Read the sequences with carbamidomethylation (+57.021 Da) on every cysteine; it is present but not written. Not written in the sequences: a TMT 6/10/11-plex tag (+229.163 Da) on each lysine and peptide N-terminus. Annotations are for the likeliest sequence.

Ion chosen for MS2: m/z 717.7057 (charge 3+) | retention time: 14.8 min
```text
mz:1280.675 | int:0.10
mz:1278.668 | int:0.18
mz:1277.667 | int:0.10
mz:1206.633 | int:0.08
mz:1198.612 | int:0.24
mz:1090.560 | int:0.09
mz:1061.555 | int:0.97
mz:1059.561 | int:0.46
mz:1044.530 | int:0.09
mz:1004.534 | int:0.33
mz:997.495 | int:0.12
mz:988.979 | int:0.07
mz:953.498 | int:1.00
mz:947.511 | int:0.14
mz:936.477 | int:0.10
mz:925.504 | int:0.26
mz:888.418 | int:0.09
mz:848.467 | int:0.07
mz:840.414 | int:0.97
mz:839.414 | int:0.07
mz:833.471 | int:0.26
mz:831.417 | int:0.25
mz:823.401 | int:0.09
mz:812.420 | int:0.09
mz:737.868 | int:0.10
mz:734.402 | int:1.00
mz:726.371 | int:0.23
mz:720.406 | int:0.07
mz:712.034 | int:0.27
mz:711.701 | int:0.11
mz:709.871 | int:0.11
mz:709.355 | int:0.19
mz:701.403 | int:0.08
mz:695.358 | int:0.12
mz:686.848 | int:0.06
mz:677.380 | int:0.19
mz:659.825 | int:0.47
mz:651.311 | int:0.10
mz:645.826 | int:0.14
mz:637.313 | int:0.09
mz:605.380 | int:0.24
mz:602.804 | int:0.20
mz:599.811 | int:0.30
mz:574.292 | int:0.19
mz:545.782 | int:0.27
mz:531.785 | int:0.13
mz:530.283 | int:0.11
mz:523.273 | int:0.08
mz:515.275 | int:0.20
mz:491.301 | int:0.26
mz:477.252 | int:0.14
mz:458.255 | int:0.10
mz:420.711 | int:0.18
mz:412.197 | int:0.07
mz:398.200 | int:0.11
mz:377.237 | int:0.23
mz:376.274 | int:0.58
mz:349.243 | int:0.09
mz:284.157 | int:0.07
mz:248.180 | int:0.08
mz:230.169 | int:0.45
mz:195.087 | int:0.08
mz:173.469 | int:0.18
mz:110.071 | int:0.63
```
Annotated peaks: [(110.071, "H immonium"), (195.087, "int(HG)"), (230.169, "intact tag"), (376.274, "y1"), (458.255, "b2"), (491.301, "y2"), (515.275, "b3"), (545.782, "b8²⁺"), (574.292, "b9²⁺"), (599.811, "y9²⁺"), (602.804, "b10²⁺"), (651.311, "b11-NH3²⁺"), (659.825, "b11²⁺"), (677.380, "y3"), (709.355, "b12²⁺"), (711.701, "precursor-H2O³⁺"), (712.034, "precursor-NH3³⁺"), (726.371, "b5"), (734.402, "y4"), (737.868, "b13²⁺"), (812.420, "a6"), (833.471, "y5"), (840.414, "b6"), (888.418, "b15²⁺"), (925.504, "a7"), (936.477, "b7-NH3"), (947.511, "y6"), (953.498, "b7"), (1004.534, "y7"), (1044.530, "y8-NH3"), (1061.555, "y8"), (1090.560, "b8"), (1198.612, "y9")]
Top candidate: NNGPNNLHGGNVGWDK (confidence 99%)
Calculated monoisotopic mass: 2150.1023 Da | Intensity explained: 73% | Bond coverage: 13 of 15 | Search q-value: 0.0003 | Protein: Putative carbohydrate binding protein (CTHT_0019080, G0S2Z5) | Residues: 73-88 | Protein's organism: Chaetomium thermophilum | Precursor neutral mass: 2150.095 Da

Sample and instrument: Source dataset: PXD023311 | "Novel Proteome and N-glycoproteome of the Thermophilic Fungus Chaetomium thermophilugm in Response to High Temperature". Source organism: Thermochaetoides thermophila. The sample: strain: CGMCC 3.17990; material: mycelium; medium: CCM medium; time: 3 days growth; temperature: 30, 50 and 55 °C mixed in one TMT set; fraction: 4. The peptides result from digestion with trypsin. The instrument in this experiment was Q Exactive Plus; ions were fragmented by HCD.